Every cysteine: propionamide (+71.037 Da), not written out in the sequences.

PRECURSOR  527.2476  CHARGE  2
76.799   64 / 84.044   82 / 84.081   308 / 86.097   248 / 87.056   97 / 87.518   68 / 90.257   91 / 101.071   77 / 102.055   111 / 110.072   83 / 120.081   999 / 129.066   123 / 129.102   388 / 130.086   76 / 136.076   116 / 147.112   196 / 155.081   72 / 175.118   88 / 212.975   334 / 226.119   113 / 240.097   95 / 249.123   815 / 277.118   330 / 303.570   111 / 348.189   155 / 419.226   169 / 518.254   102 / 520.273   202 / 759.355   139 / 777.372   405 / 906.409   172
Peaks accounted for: 84.044: Imm-E-H2O, 84.081: Imm-K-NH3, 87.056: Imm-N, 101.071: Imm-Q, 102.055: Imm-E, 120.081: Imm-F, 129.102: y1-H2O, 130.086: y1-NH3, 147.112: y1, 249.123: a2, 277.118: b2, 348.189: y3, 419.226: y4, 520.273: y5, 759.355: y7-H2O, 777.372: y7, 906.409: y8
Potential peptides:
1) FEEQTASNK - almost certain
Modified residues: none
Calculated monoisotopic mass: 1052.4775 Da
Error: +3.0 ppm
Matched intensity: 73%
Bond coverage: 6 of 8
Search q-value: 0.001
Organism: Bos taurus
Neutral mass: 1052.481 Da
Order not shown by the fragments: E3-Q4, S7-N8

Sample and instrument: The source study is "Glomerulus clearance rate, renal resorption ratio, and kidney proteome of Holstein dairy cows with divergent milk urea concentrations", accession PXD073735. Sample from Bos taurus. Recorded for this sample: strain: German Holstein; material: kidney cortex and medulla; medium: total mixed ration, 15% crude protein. Digestion: trypsin. MS/MS acquired on Q Exactive HF.